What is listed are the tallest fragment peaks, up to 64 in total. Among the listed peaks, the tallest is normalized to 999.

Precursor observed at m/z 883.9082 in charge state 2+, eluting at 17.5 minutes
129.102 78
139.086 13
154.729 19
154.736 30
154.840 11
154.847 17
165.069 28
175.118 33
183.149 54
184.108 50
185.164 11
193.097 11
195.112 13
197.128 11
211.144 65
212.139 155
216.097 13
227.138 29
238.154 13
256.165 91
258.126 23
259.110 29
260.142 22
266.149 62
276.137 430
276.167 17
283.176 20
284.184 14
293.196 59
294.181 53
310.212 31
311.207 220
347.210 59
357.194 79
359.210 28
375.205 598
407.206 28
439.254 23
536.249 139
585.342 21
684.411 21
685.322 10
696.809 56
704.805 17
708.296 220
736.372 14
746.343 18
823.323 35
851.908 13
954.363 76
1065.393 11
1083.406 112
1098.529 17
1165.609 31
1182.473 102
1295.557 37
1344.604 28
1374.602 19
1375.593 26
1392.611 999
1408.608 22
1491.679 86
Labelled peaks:
175.118,y1
276.167,y2
407.206,y3
536.249,y4
708.296,y6
823.323,y7
954.363,y8
1083.406,y9
1182.473,y10
1295.557,y11
1392.611,y12
696.809,y12(2+)
276.137,b2
375.205,b3
585.342,b5
684.411,b6
1065.393,y9-H2O
1374.602,y12-H2O
1375.593,y12-NH3
212.139,b2-CH4SO
258.126,b2-H2O
259.110,b2-NH3
311.207,b3-CH4SO
357.194,b3-H2O
1098.529,b10-H2O
347.210,a3
851.908,prec-CH4SO(2+)
183.149,PL-CO internal
197.128,VP internal
211.144,PL internal
310.212,VPL internal
439.254,PLVE internal
685.322,PLVEMD internal
Interpretation: M(ox)KVPLVEMDGDEMTR
Assignment confidence: high
Mass error: -1.7 ppm | Share of listed intensity explained: 81% | Neutral mass: 1765.802 Da | Residues the ladder does not order: M1-K2, G10-D11

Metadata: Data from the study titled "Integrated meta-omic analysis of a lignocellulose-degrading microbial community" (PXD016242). The sample: organism: SEM1b microbial consortium (Ruminiclostridium thermocellum, Coprothermobacter proteolyticus, Methanothermobacter thermautotrophicus and others); material: cells from culture; medium: spruce cellulose medium; time: 18 h. Cleaved with trypsin. The measurements used Q Exactive as the mass spectrometer and HCD for fragmentation.